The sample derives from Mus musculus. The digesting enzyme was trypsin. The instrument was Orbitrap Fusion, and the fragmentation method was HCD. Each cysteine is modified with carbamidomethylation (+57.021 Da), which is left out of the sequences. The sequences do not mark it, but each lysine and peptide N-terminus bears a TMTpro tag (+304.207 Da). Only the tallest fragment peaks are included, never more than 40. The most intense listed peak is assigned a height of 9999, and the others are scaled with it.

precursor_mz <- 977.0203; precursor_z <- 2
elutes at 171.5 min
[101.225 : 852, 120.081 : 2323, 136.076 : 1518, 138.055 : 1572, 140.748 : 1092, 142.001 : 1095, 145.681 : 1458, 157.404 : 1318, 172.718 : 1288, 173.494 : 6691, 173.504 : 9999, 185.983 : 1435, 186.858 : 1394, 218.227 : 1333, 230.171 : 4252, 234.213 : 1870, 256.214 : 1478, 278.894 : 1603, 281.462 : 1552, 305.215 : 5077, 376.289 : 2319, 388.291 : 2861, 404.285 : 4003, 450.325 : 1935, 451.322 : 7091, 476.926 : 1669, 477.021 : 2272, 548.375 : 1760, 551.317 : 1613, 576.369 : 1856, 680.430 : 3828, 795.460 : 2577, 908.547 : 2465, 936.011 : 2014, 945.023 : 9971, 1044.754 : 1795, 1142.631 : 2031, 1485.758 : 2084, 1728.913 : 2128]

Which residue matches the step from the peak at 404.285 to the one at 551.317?
A gap of 147.032 fits methionine (M) with oxidation, residue mass 147.035.

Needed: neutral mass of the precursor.
1952.026 Da = 2 × (m/z − 1.00728).

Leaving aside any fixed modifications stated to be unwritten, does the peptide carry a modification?
Yes, namely oxidation on M2.

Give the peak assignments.
y1 at 451.32; y3 at 680.43; y4 at 795.46; y5 at 908.55; y7 at 1142.63; b1 at 404.29; b2 at 551.32; y10-CH4SO at 1485.76; a1 at 376.29; precursor-CH4SO++ at 945.02; imm. F at 120.08; cleaved tag at 305.22

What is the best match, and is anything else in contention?
VM(ox)MESFIDTQK
Conf.: probable
Alternatives: VMM(ox)ESFIDTQK (unlikely)
The doubt is over which residue is modified.